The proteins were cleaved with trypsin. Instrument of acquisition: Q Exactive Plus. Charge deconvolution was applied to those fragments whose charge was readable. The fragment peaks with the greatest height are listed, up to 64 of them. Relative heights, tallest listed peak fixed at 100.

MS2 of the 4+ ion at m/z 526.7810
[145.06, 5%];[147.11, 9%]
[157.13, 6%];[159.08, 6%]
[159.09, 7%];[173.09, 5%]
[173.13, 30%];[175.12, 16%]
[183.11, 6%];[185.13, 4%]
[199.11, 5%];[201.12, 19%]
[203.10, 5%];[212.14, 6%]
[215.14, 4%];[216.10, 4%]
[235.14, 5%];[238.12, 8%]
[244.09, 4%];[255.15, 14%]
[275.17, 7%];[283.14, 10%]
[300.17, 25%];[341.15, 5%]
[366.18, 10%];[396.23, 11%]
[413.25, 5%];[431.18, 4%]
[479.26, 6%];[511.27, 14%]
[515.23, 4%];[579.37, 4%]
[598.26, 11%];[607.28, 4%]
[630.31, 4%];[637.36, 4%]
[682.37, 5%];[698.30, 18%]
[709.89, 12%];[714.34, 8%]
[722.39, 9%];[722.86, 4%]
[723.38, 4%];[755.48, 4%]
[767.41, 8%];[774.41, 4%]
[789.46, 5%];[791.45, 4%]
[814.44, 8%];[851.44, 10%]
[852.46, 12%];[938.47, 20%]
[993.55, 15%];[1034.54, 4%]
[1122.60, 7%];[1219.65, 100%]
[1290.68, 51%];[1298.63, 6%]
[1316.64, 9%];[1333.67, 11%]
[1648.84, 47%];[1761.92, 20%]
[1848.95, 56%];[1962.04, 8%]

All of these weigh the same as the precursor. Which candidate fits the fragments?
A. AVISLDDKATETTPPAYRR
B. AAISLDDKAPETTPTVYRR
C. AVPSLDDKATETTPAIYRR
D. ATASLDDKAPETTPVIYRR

Candidate B.

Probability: 99%
Annotated peaks:
175.12: y1
791.45: y6
396.23: y6²⁺
993.55: y8
1122.60: y9
1219.65: y10
1290.68: y11
709.89: y12²⁺
767.41: y13²⁺
1648.84: y14
1761.92: y15
1848.95: y16
1962.04: y17
814.44: b8
157.13: AI-CO internal
173.13: IS-CO internal
183.11: IS-H2O internal
185.13: AI internal
199.11: TP internal
201.12: IS internal
203.10: TT internal